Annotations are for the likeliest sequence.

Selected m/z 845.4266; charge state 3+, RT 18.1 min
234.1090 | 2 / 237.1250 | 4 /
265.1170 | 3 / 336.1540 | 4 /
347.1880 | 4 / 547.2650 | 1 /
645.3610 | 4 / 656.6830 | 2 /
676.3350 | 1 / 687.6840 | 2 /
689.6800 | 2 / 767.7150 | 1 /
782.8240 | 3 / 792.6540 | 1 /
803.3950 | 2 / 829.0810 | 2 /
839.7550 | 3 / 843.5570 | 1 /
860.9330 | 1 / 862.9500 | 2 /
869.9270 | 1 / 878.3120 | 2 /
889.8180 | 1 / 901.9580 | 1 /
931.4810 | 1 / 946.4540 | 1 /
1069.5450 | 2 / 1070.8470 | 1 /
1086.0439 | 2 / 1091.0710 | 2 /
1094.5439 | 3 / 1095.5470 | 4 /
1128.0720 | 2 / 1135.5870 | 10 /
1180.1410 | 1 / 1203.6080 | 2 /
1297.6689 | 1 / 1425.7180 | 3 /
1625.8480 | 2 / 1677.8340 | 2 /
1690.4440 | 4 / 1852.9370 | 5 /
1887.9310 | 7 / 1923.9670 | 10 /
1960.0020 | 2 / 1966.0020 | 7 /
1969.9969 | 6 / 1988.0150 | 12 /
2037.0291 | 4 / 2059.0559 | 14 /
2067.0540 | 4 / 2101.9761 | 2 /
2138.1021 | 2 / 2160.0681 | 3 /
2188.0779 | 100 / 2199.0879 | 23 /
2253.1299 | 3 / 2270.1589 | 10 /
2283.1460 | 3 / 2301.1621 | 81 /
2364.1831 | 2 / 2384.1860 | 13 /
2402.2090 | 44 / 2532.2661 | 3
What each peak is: y2 (234.1090), y3 (347.1880), y5 (547.2650), y16 2+ (901.9580), y20 (2199.0879), y21 (2270.1589), y21 2+ (1135.5870), b2 (265.1170), b3 (336.1540), b6 (645.3610), b18 (1988.0150), b19 (2059.0559), b20 (2188.0779), b20 2+ (1094.5439), b21 (2301.1621), b22 (2402.2090), y20-H2O 2+ (1091.0710), y21-NH3 (2253.1299), b18-H2O (1969.9969), b20-NH3 2+ (1086.0439), b21-H2O (2283.1460), b22-H2O (2384.1860), a2 (237.1250), a18 (1960.0020), a20 (2160.0681), prec-NH3 3+ (839.7550)
Candidate: TYAPVISAEKAYHEQLSVAEITN (90%)
Mods: none | Calculated mass: 2533.2700 Da | Error: -4.8 ppm | Share of listed intensity explained: 79% | Bonds covered: 9 of 22 | Order not shown by the fragments: T1-Y2, P4-I6, A8-V18

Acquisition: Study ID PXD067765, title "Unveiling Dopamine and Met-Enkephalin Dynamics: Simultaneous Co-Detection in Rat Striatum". The biological source of the sample is Rattus norvegicus. Sample details: material: striatal slice releasate; extract: C18 microbead capture. No protease step here; the peptides were measured undigested. Run on timsTOF Pro 2.